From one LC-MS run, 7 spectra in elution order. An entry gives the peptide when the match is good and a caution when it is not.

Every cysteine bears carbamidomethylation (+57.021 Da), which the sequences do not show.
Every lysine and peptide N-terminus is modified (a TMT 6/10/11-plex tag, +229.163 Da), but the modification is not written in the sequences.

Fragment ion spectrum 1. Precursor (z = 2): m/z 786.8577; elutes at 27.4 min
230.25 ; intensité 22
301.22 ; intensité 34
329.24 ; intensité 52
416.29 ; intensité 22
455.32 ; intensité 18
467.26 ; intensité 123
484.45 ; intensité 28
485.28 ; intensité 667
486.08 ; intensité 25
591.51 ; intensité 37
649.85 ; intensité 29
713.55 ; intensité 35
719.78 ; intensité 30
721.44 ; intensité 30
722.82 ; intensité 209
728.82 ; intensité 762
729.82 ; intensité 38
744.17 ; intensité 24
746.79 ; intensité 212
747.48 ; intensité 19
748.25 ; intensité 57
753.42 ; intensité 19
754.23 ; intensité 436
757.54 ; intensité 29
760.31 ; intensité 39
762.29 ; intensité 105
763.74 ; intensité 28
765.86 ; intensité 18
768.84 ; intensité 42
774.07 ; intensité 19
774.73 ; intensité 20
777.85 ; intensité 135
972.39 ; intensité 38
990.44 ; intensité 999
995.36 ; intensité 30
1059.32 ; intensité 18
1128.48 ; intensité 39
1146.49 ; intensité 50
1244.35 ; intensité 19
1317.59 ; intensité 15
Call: VSS[Phospho]PPNAMMSSR - favoured / VSSPPNAMMS[Phospho]SR - outside chance
Protein's organism: Homo sapiens
Explained peaks (best match):
230.25 ; intensité 22 (none)
301.22 ; intensité 34 (a_1)
329.24 ; intensité 52 (b_1)
416.29 ; intensité 22 (b_2)
455.32 ; intensité 18 (none)
467.26 ; intensité 123 (none)
484.45 ; intensité 28 (none)
485.28 ; intensité 667 (b_3-H3PO4)
486.08 ; intensité 25 (b_3-H3PO4 13C)
591.51 ; intensité 37 (none)
649.85 ; intensité 29 (none)
713.55 ; intensité 35 (none)
719.78 ; intensité 30 (none)
721.44 ; intensité 30 (none)
722.82 ; intensité 209 (none)
728.82 ; intensité 762 (none)
729.82 ; intensité 38 (none)
744.17 ; intensité 24 (none)
746.79 ; intensité 212 (none)
747.48 ; intensité 19 (none)
748.25 ; intensité 57 (none)
753.42 ; intensité 19 (none)
754.23 ; intensité 436 (none)
757.54 ; intensité 29 (none)
760.31 ; intensité 39 (b_5-NH3)
762.29 ; intensité 105 (none)
763.74 ; intensité 28 (none)
765.86 ; intensité 18 (none)
768.84 ; intensité 42 (none)
774.07 ; intensité 19 (none)
774.73 ; intensité 20 (none)
777.85 ; intensité 135 (parent-H2O²⁺)
972.39 ; intensité 38 (y_9-H2O)
990.44 ; intensité 999 (y_9)
995.36 ; intensité 30 (b_8-H3PO4)
1059.32 ; intensité 18 (y_10-H3PO4)
1128.48 ; intensité 39 (none)
1146.49 ; intensité 50 (y_11-H3PO4)
1244.35 ; intensité 19 (none)
1317.59 ; intensité 15 (none)

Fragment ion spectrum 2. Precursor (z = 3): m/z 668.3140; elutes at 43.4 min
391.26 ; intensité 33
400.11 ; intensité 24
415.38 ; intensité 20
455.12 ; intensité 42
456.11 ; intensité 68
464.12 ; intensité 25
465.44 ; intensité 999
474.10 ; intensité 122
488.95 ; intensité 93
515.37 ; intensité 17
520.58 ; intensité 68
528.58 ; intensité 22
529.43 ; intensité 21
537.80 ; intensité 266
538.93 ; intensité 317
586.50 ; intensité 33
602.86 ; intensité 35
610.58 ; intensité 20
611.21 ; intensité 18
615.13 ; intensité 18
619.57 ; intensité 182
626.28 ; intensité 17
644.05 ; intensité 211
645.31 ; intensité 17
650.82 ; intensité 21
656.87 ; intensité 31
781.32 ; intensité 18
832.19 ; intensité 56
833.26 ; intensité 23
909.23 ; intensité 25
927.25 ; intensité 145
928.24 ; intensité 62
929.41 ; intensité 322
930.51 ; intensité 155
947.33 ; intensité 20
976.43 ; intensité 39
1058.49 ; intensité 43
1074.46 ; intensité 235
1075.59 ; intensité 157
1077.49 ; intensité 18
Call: TSS[Phospho]LTQFPPSQSEER - uncertain / TS[Phospho]SLTQFPPSQSEER - outside chance / T[Phospho]SSLTQFPPSQSEER - outside chance / TSSLT[Phospho]QFPPSQSEER - outside chance
Protein's organism: Homo sapiens
Explained peaks (best match):
391.26 ; intensité 33 (none)
400.11 ; intensité 24 (none)
415.38 ; intensité 20 (none)
455.12 ; intensité 42 (none)
456.11 ; intensité 68 (none)
464.12 ; intensité 25 (none)
465.44 ; intensité 999 (y_8²⁺)
474.10 ; intensité 122 (none)
488.95 ; intensité 93 (b_7-H3PO4²⁺)
515.37 ; intensité 17 (none)
520.58 ; intensité 68 (none)
528.58 ; intensité 22 (none)
529.43 ; intensité 21 (none)
537.80 ; intensité 266 (b_7²⁺)
538.93 ; intensité 317 (y_9²⁺)
586.50 ; intensité 33 (none)
602.86 ; intensité 35 (y_10²⁺)
610.58 ; intensité 20 (none)
611.21 ; intensité 18 (none)
615.13 ; intensité 18 (none)
619.57 ; intensité 182 (none)
626.28 ; intensité 17 (none)
644.05 ; intensité 211 (none)
645.31 ; intensité 17 (none)
650.82 ; intensité 21 (none)
656.87 ; intensité 31 (none)
781.32 ; intensité 18 (none)
832.19 ; intensité 56 (y_7)
833.26 ; intensité 23 (y_7 13C)
909.23 ; intensité 25 (none)
927.25 ; intensité 145 (b_6)
928.24 ; intensité 62 (b_6 13C)
929.41 ; intensité 322 (y_8)
930.51 ; intensité 155 (y_8 13C)
947.33 ; intensité 20 (none)
976.43 ; intensité 39 (b_7-H3PO4)
1058.49 ; intensité 43 (y_9-H2O)
1074.46 ; intensité 235 (b_7)
1075.59 ; intensité 157 (b_7 13C)
1077.49 ; intensité 18 (none)

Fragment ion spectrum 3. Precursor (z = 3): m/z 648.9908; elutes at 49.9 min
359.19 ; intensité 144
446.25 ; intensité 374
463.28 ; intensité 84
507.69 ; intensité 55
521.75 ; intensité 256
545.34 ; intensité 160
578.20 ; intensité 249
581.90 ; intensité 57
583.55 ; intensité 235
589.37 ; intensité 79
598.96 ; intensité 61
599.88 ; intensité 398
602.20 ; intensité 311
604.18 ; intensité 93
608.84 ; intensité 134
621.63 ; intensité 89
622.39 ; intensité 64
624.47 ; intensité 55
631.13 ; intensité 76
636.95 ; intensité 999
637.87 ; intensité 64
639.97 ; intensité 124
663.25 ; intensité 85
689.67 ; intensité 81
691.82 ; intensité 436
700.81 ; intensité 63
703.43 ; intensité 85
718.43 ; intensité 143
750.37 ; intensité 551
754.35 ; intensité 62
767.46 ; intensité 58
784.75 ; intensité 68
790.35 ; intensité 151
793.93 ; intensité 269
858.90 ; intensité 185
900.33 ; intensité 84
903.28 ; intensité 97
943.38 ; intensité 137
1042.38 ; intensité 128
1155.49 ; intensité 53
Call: AQS[Phospho]PSYVISTGVSPSR - favoured / AQSPS[Phospho]YVISTGVSPSR - outside chance / AQSPSY[Phospho]VISTGVSPSR - outside chance
Protein's organism: Homo sapiens
Explained peaks (best match):
359.19 ; intensité 144 (y_3)
446.25 ; intensité 374 (y_4)
463.28 ; intensité 84 (none)
507.69 ; intensité 55 (none)
521.75 ; intensité 256 (b_7²⁺)
545.34 ; intensité 160 (y_5)
578.20 ; intensité 249 (b_3-H2O or b_8²⁺)
581.90 ; intensité 57 (none)
583.55 ; intensité 235 (y_11²⁺)
589.37 ; intensité 79 (none)
598.96 ; intensité 61 (none)
599.88 ; intensité 398 (none)
602.20 ; intensité 311 (y_6)
604.18 ; intensité 93 (none)
608.84 ; intensité 134 (none)
621.63 ; intensité 89 (b_9²⁺)
622.39 ; intensité 64 (none)
624.47 ; intensité 55 (none)
631.13 ; intensité 76 (none)
636.95 ; intensité 999 (none)
637.87 ; intensité 64 (none)
639.97 ; intensité 124 (none)
663.25 ; intensité 85 (b_10-H2O²⁺)
689.67 ; intensité 81 (none)
691.82 ; intensité 436 (b_11-H2O²⁺)
700.81 ; intensité 63 (b_11²⁺)
703.43 ; intensité 85 (y_7)
718.43 ; intensité 143 (none)
750.37 ; intensité 551 (b_12²⁺)
754.35 ; intensité 62 (none)
767.46 ; intensité 58 (none)
784.75 ; intensité 68 (b_13-H2O²⁺)
790.35 ; intensité 151 (y_8)
793.93 ; intensité 269 (none)
858.90 ; intensité 185 (none)
900.33 ; intensité 84 (none)
903.28 ; intensité 97 (y_9)
943.38 ; intensité 137 (b_6)
1042.38 ; intensité 128 (b_7)
1155.49 ; intensité 53 (b_8)

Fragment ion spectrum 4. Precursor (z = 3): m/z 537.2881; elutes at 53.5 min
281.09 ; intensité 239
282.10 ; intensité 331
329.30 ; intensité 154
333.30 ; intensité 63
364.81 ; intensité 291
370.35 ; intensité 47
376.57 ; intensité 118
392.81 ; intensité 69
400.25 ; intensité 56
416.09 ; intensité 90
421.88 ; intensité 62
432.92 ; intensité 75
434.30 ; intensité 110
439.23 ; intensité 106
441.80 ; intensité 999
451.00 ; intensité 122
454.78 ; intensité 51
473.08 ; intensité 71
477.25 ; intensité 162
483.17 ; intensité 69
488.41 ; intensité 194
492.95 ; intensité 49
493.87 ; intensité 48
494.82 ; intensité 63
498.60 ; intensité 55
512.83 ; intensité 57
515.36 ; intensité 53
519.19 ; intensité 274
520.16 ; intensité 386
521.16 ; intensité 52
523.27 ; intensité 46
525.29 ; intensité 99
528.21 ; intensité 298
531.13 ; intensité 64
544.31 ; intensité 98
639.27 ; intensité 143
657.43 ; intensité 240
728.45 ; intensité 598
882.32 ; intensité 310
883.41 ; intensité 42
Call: TAAALAPAS[Phospho]LTSAR - probable
Error: -0.9 ppm
Matched intensity: 59%
Protein's organism: Homo sapiens
Explained peaks:
281.09 ; intensité 239 (none)
282.10 ; intensité 331 (none)
329.30 ; intensité 154 (b_5²⁺)
333.30 ; intensité 63 (y_3)
364.81 ; intensité 291 (b_6²⁺)
370.35 ; intensité 47 (none)
376.57 ; intensité 118 (none)
392.81 ; intensité 69 (y_8-H3PO4²⁺)
400.25 ; intensité 56 (none)
416.09 ; intensité 90 (y_4-H2O)
421.88 ; intensité 62 (none)
432.92 ; intensité 75 (none)
434.30 ; intensité 110 (y_4)
439.23 ; intensité 106 (none)
441.80 ; intensité 999 (y_8²⁺)
451.00 ; intensité 122 (none)
454.78 ; intensité 51 (none)
473.08 ; intensité 71 (none)
477.25 ; intensité 162 (y_9²⁺)
483.17 ; intensité 69 (none)
488.41 ; intensité 194 (none)
492.95 ; intensité 49 (none)
493.87 ; intensité 48 (none)
494.82 ; intensité 63 (none)
498.60 ; intensité 55 (none)
512.83 ; intensité 57 (none)
515.36 ; intensité 53 (none)
519.19 ; intensité 274 (none)
520.16 ; intensité 386 (y_11-H3PO4²⁺)
521.16 ; intensité 52 (none)
523.27 ; intensité 46 (b_9-H2O²⁺)
525.29 ; intensité 99 (none)
528.21 ; intensité 298 (none)
531.13 ; intensité 64 (none)
544.31 ; intensité 98 (b_4)
639.27 ; intensité 143 (b_11²⁺ or b_5-H2O)
657.43 ; intensité 240 (b_5)
728.45 ; intensité 598 (b_6)
882.32 ; intensité 310 (y_8)
883.41 ; intensité 42 (y_8 13C)

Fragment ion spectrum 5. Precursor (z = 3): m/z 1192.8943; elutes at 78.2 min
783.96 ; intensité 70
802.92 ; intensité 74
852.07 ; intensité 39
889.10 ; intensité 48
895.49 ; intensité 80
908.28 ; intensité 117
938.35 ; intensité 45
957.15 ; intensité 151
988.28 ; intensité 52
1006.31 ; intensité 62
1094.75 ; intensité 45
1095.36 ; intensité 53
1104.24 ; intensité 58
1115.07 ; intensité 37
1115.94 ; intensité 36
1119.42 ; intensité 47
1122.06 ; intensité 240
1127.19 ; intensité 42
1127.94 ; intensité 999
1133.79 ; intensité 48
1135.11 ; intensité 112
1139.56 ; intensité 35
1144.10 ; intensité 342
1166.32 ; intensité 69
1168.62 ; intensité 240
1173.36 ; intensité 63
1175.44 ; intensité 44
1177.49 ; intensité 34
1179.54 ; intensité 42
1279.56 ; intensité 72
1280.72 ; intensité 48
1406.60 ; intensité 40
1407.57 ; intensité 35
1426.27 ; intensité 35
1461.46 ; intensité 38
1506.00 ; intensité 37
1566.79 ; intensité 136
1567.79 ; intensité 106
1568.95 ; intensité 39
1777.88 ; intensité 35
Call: GHNEGNQSLISAEPIVVS[Phospho]S[Phospho]DEEGPVEHK - probable
Error: +0.6 ppm
Matched intensity: 24%
Protein's organism: Homo sapiens
Explained peaks:
783.96 ; intensité 70 (b_13²⁺)
802.92 ; intensité 74 (none)
852.07 ; intensité 39 (y_13-H3PO4²⁺)
889.10 ; intensité 48 (b_15²⁺)
895.49 ; intensité 80 (y_6)
908.28 ; intensité 117 (y_14-H3PO4²⁺ or y_22-NH3³⁺)
938.35 ; intensité 45 (none)
957.15 ; intensité 151 (y_15-H3PO4²⁺ or y_14²⁺)
988.28 ; intensité 52 (b_17²⁺)
1006.31 ; intensité 62 (none)
1094.75 ; intensité 45 (none)
1095.36 ; intensité 53 (none)
1104.24 ; intensité 58 (none)
1115.07 ; intensité 37 (none)
1115.94 ; intensité 36 (none)
1119.42 ; intensité 47 (none)
1122.06 ; intensité 240 (none)
1127.19 ; intensité 42 (none)
1127.94 ; intensité 999 (none)
1133.79 ; intensité 48 (none)
1135.11 ; intensité 112 (none)
1139.56 ; intensité 35 (none)
1144.10 ; intensité 342 (none)
1166.32 ; intensité 69 (none)
1168.62 ; intensité 240 (none)
1173.36 ; intensité 63 (none)
1175.44 ; intensité 44 (none)
1177.49 ; intensité 34 (none)
1179.54 ; intensité 42 (none)
1279.56 ; intensité 72 (b_10)
1280.72 ; intensité 48 (b_10 13C)
1406.60 ; intensité 40 (y_24-H3PO4²⁺)
1407.57 ; intensité 35 (none)
1426.27 ; intensité 35 (none)
1461.46 ; intensité 38 (none)
1506.00 ; intensité 37 (none)
1566.79 ; intensité 136 (b_13)
1567.79 ; intensité 106 (b_13 13C)
1568.95 ; intensité 39 (none)
1777.88 ; intensité 35 (none)

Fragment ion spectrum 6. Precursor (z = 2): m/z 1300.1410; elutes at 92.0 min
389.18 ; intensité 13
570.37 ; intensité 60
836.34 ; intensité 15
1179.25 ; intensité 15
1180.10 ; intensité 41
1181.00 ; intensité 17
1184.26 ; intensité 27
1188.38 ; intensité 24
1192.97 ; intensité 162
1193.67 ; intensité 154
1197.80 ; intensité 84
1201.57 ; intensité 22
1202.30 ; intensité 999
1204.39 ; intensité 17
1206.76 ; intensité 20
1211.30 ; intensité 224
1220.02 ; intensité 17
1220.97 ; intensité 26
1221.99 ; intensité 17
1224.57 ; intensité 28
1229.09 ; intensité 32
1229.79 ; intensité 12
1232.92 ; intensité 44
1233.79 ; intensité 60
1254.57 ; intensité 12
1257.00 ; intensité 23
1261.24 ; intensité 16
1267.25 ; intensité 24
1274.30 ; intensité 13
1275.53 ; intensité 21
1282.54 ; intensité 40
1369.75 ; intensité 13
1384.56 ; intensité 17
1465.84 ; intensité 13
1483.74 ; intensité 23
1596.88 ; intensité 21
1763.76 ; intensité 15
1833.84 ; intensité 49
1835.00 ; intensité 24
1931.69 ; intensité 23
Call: TRT[Phospho]PAS[Phospho]INATPANINLADLTR - favoured / T[Phospho]RTPAS[Phospho]INATPANINLADLTR - outside chance / TRT[Phospho]PASINAT[Phospho]PANINLADLTR - outside chance
Protein's organism: Homo sapiens
Explained peaks (best match):
389.18 ; intensité 13 (y_3)
570.37 ; intensité 60 (b_3-H3PO4)
836.34 ; intensité 15 (none)
1179.25 ; intensité 15 (none)
1180.10 ; intensité 41 (none)
1181.00 ; intensité 17 (none)
1184.26 ; intensité 27 (none)
1188.38 ; intensité 24 (none)
1192.97 ; intensité 162 (none)
1193.67 ; intensité 154 (none)
1197.80 ; intensité 84 (y_11)
1201.57 ; intensité 22 (none)
1202.30 ; intensité 999 (a_8)
1204.39 ; intensité 17 (none)
1206.76 ; intensité 20 (none)
1211.30 ; intensité 224 (none)
1220.02 ; intensité 17 (none)
1220.97 ; intensité 26 (none)
1221.99 ; intensité 17 (none)
1224.57 ; intensité 28 (none)
1229.09 ; intensité 32 (none)
1229.79 ; intensité 12 (none)
1232.92 ; intensité 44 (none)
1233.79 ; intensité 60 (none)
1254.57 ; intensité 12 (none)
1257.00 ; intensité 23 (none)
1261.24 ; intensité 16 (none)
1267.25 ; intensité 24 (none)
1274.30 ; intensité 13 (none)
1275.53 ; intensité 21 (none)
1282.54 ; intensité 40 (none)
1369.75 ; intensité 13 (none)
1384.56 ; intensité 17 (b_10-H2O)
1465.84 ; intensité 13 (y_14-H2O)
1483.74 ; intensité 23 (y_14)
1596.88 ; intensité 21 (y_15)
1763.76 ; intensité 15 (none)
1833.84 ; intensité 49 (y_18-H3PO4)
1835.00 ; intensité 24 (none)
1931.69 ; intensité 23 (none)

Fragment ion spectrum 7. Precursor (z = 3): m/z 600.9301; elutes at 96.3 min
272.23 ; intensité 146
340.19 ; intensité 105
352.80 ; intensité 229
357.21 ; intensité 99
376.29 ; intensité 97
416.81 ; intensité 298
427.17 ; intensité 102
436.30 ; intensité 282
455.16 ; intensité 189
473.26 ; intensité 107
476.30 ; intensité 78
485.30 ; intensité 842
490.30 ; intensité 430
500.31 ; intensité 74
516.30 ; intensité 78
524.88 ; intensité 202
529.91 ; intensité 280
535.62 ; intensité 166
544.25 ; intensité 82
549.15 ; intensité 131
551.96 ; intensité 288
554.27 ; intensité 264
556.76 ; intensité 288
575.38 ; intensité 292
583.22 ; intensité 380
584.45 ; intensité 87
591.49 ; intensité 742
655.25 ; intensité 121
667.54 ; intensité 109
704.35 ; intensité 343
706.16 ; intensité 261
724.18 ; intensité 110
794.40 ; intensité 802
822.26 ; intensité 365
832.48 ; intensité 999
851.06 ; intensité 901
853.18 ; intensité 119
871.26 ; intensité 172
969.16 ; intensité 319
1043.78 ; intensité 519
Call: VFDLQFS[Phospho]TDS[Phospho]PR - probable / VFDLQFST[Phospho]DS[Phospho]PR - outside chance
Error: -2.8 ppm
Matched intensity: 53%
Protein's organism: Homo sapiens
Explained peaks (best match):
272.23 ; intensité 146 (y_2)
340.19 ; intensité 105 (none)
352.80 ; intensité 229 (none)
357.21 ; intensité 99 (none)
376.29 ; intensité 97 (none)
416.81 ; intensité 298 (none)
427.17 ; intensité 102 (none)
436.30 ; intensité 282 (y_7-H3PO4²⁺)
455.16 ; intensité 189 (none)
473.26 ; intensité 107 (none)
476.30 ; intensité 78 (b_2)
485.30 ; intensité 842 (y_7²⁺)
490.30 ; intensité 430 (b_6²⁺)
500.31 ; intensité 74 (y_8-H3PO4²⁺)
516.30 ; intensité 78 (none)
524.88 ; intensité 202 (b_7-H3PO4²⁺)
529.91 ; intensité 280 (none)
535.62 ; intensité 166 (none)
544.25 ; intensité 82 (none)
549.15 ; intensité 131 (y_8²⁺)
551.96 ; intensité 288 (none)
554.27 ; intensité 264 (y_4)
556.76 ; intensité 288 (y_9-H3PO4²⁺)
575.38 ; intensité 292 (b_8-H3PO4²⁺)
583.22 ; intensité 380 (none)
584.45 ; intensité 87 (none)
591.49 ; intensité 742 (b_3)
655.25 ; intensité 121 (y_5)
667.54 ; intensité 109 (none)
704.35 ; intensité 343 (b_4)
706.16 ; intensité 261 (none)
724.18 ; intensité 110 (none)
794.40 ; intensité 802 (none)
822.26 ; intensité 365 (y_6)
832.48 ; intensité 999 (b_5)
851.06 ; intensité 901 (none)
853.18 ; intensité 119 (none)
871.26 ; intensité 172 (y_7-H3PO4)
969.16 ; intensité 319 (y_7)
1043.78 ; intensité 519 (none)

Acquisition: Species sampled: Homo sapiens. Experimental condition: strain: HEK293T; material: cells; extract: phosphopeptide enrichment (Fe-NTA); fraction: 5. Cleavage enzyme: trypsin. Recorded with CID fragmentation (instrument: Orbitrap Fusion Lumos). Fragment m/z values are accurate only to about 0.5.